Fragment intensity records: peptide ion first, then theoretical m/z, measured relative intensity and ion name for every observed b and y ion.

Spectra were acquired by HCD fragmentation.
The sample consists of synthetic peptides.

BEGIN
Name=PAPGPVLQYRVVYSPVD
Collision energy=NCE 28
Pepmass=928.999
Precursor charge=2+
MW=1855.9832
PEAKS
169.097 7 b2
233.113 2 y2
266.150 1 b3
323.171 3 b4
330.166 26 y3
417.198 12 y4
580.261 4 y5
632.377 2 b7
639.372 2 b12++
720.904 2 b13++
764.420 9 b14++
767.917 4 y13++
812.946 2 b15++
844.954 100 y15++
862.480 7 b16++
880.473 8 y16++
934.499 3 y8
1097.563 4 y9
1225.621 6 y10
1277.736 3 b12
1338.705 6 y11
1440.800 3 b13
1527.832 4 b14
1534.826 3 y13
1591.848 2 y14
1688.901 4 y15
END

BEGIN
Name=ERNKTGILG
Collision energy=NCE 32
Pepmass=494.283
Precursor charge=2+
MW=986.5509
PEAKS
189.123 69 y2
286.151 8 b2
315.172 3 b5++
343.683 11 b6++
400.225 44 b7++
429.761 14 y8++
456.767 33 b8++
528.289 28 b4
629.337 11 b5
686.358 39 b6
799.442 100 b7
END

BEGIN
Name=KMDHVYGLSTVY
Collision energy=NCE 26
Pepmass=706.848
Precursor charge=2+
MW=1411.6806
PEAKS
182.081 48 y1
281.150 46 y2
375.170 6 b3
382.197 4 y3
416.195 4 b7++
469.229 6 y4
472.737 34 b8++
512.229 14 b4
516.253 26 b9++
566.776 98 b10++
611.297 36 b5
616.311 100 b11++
639.335 4 y6
774.360 26 b6
802.398 10 y7
831.382 10 b7
944.466 54 b8
1031.498 28 b9
1132.546 60 b10
1231.614 26 b11
END

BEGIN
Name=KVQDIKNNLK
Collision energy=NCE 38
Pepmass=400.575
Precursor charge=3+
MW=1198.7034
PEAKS
147.113 81 y1
228.171 14 b2
260.197 43 y2
308.692 14 y5++
356.229 24 b3
365.235 19 y6++
374.240 43 y3
471.256 90 b4
488.283 100 y4
584.340 10 b5
616.378 81 y5
729.462 10 y6
844.489 14 y7
END

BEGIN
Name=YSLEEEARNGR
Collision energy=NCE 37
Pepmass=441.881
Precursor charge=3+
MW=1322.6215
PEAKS
175.119 17 y1
232.140 9 y2
251.103 10 b2
251.646 3 y4++
287.164 47 y5++
346.183 20 y3
351.686 23 y6++
416.207 38 y7++
480.728 45 y8++
537.270 65 y9++
573.322 3 y5
580.786 100 y10++
702.364 2 y6
831.407 2 y7
960.449 2 y8
END

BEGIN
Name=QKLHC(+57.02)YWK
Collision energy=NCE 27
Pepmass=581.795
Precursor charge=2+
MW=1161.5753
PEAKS
147.113 53 y1
257.161 6 b2
333.192 39 y2
370.245 19 b3
397.176 5 y5++
453.718 11 y6++
496.255 21 y3
507.304 7 b4
508.742 19 b7++
517.766 21 y7++
656.286 68 y4
667.334 2 b5
793.345 87 y5
830.398 9 b6
906.429 100 y6
1016.477 16 b7
1034.524 9 y7
END

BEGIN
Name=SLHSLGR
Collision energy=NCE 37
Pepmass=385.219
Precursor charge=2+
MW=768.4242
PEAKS
175.119 30 y1
201.123 7 b2
232.140 9 y2
285.161 26 y5++
338.182 7 b3
345.224 19 y3
432.257 100 y4
569.315 28 y5
END

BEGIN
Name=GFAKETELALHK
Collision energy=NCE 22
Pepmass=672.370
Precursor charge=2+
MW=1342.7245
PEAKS
147.113 30 y1
205.097 18 b2
276.134 20 b3
284.172 73 y2
397.256 21 y3
404.229 18 b4
468.293 20 y4
533.272 23 b5
534.806 44 y9++
570.325 83 y10++
581.377 27 y5
599.317 100 b11++
634.320 22 b6
710.420 13 y6
763.362 13 b7
811.467 55 y7
876.446 19 b8
940.510 92 y8
947.483 21 b9
1060.567 57 b10
1068.605 17 y9
1139.642 10 y10
1197.626 27 b11
END

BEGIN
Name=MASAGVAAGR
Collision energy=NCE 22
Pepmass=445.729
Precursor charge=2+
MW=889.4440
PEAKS
203.085 50 b2
232.140 4 y2
290.117 15 b3
303.178 8 y3
344.690 8 y8++
361.154 6 b4
374.215 35 y4
380.209 2 y9++
418.175 3 b5
473.283 14 y5
517.244 4 b6
530.305 62 y6
588.281 2 b7
601.342 25 y7
688.374 100 y8
759.411 27 y9
END

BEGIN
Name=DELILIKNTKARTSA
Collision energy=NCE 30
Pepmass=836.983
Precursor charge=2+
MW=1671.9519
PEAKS
245.077 48 b2
358.161 100 b3
434.236 10 y4
471.245 71 b4
488.780 10 y9++
505.273 10 y5
545.322 10 y10++
584.329 33 b5
601.864 19 y11++
633.368 10 y6
658.406 19 y12++
697.413 10 b6
698.420 14 b12++
714.948 10 y13++
734.416 10 y7
779.470 14 y14++
792.459 14 b14++
848.458 52 y8
976.553 71 y9
1089.637 52 y10
1202.722 57 y11
1315.806 10 y12
END

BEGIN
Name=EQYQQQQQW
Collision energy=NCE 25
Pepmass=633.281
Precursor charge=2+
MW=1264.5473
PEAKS
205.097 100 y1
258.108 43 b2
333.156 45 y2
421.172 17 b3
461.214 14 y3
549.230 25 b4
589.273 9 y4
677.289 40 b5
805.348 35 b6
933.406 40 b7
1061.465 41 b8
END

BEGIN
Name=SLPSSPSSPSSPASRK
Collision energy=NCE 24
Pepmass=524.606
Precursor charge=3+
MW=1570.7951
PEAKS
201.123 12 b2
279.672 4 y5++
415.230 2 y8++
550.788 10 y11++
558.336 4 y5
594.304 10 y12++
637.820 10 y13++
686.347 100 y14++
END